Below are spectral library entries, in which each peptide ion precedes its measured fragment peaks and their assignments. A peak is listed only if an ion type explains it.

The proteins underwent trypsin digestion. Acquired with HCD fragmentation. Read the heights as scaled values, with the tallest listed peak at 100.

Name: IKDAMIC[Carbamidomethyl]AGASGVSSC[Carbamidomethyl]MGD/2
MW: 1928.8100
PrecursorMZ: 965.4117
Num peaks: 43
133.043 71 immonium C(cam)
189.069 30 int. MG
191.066 24 y2
242.186 13 b2
244.130 13 int. KD
248.070 52 int. SC[Carbamidomethyl]
264.084 34 int. C[Carbamidomethyl]M-28
289.097 17 int. C[Carbamidomethyl]AG
292.079 52 int. C[Carbamidomethyl]M
318.112 37 int. DAM
322.107 74 y3
335.103 59 int. SSC[Carbamidomethyl]
349.101 21 int. C[Carbamidomethyl]MG
357.214 18 b3
360.135 21 int. C[Carbamidomethyl]AGA
379.111 17 int. SC[Carbamidomethyl]M
428.252 16 b4
431.197 36 int. DAMI
446.209 17 int. KDAM
466.143 23 int. SSC[Carbamidomethyl]M
482.139 77 y4
559.293 75 b5
569.170 24 y5
644.381 19 a6
656.203 41 y6
672.377 100 b6
681.336 14 b14(2+)
812.293 21 y8
832.407 35 b7
899.329 30 y9
903.445 50 b8
960.465 23 b9
1027.388 22 y11
1031.505 70 b10
1098.428 20 y12
1118.537 40 b11
1175.565 39 b12
1246.632 21 a13
1258.463 18 y13
1274.627 87 b13
1361.659 30 b14
1448.697 21 b15
1608.717 18 b16
Match confidence: confident

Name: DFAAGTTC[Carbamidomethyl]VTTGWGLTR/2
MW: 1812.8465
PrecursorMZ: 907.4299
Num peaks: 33
120.081 5 immonium F
175.118 9 y1
219.112 4 int. FA
230.114 2 int. AGT
235.107 53 a2
263.102 69 b2
276.166 11 y2
290.147 3 int. FAA
334.139 77 b3
361.154 4 int. TC[Carbamidomethyl]V
389.251 4 y3
405.176 11 b4
434.201 3 a5
446.271 38 y4
462.197 9 b5
535.248 3 a6
545.236 12 b6-18
563.244 8 b6
632.350 12 y5
646.281 9 b7-18
689.372 41 y6
696.336 4 y13-18(2+)
732.356 4 y14-17(2+)
767.378 4 y15-18(2+)
790.418 39 y7
891.466 100 y8
898.427 3 prec-18(2+)
990.533 51 y9
1150.564 82 y10
1251.611 81 y11
1352.658 32 y12
1409.680 98 y13
1480.714 26 y14
Match confidence: confident

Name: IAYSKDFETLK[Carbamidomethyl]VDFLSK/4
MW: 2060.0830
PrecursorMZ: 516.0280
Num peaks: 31
120.080 17 immonium F
129.102 100 y1-18
136.075 92 immonium Y
147.112 31 y1
157.133 83 a2
185.128 45 b2
207.112 55 int. AY-28
223.108 12 int. YS-28
234.144 59 y2
235.107 25 int. AY
251.103 8 int. YS
263.103 8 int. DF
322.140 6 int. AYS
331.164 8 b6-17(2+)
347.229 13 y3
392.145 6 int. DFE
447.259 12 y7(2+)
494.296 30 y4
542.969 8 y13(3+)
609.322 24 y5
618.839 7 y10(2+)
708.391 47 y6
784.397 5 b13(2+)
893.507 31 y7
1107.641 11 y9
1498.778 38 y12
1626.876 27 y13
1713.904 46 y14
1858.973 11 y15-18
1876.971 56 y15
1948.004 80 y16
Match confidence: probable

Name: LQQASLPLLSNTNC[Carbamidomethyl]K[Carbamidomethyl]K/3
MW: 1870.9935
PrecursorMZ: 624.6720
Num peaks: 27
129.102 3 y1-18
147.112 3 y1
172.108 5 int. QA-28
183.149 15 int. LP-28
200.103 14 int. QA
211.144 16 int. LP
242.150 49 b2
257.123 5 int. QQ
269.124 15 int. QAS-18
287.135 13 int. QAS
324.228 6 int. LPL
332.229 4 y2
370.210 9 b3
400.219 5 int. QASL
492.261 7 y3
511.261 9 y8(2+)
606.304 6 y4
641.362 5 b6
707.351 8 y5
821.392 10 y6
908.427 39 y7
1021.512 21 y8
1134.600 4 y9
1231.648 100 y10
1344.734 13 y11
1502.799 10 y13
1612.852 12 y14-18
Match confidence: probable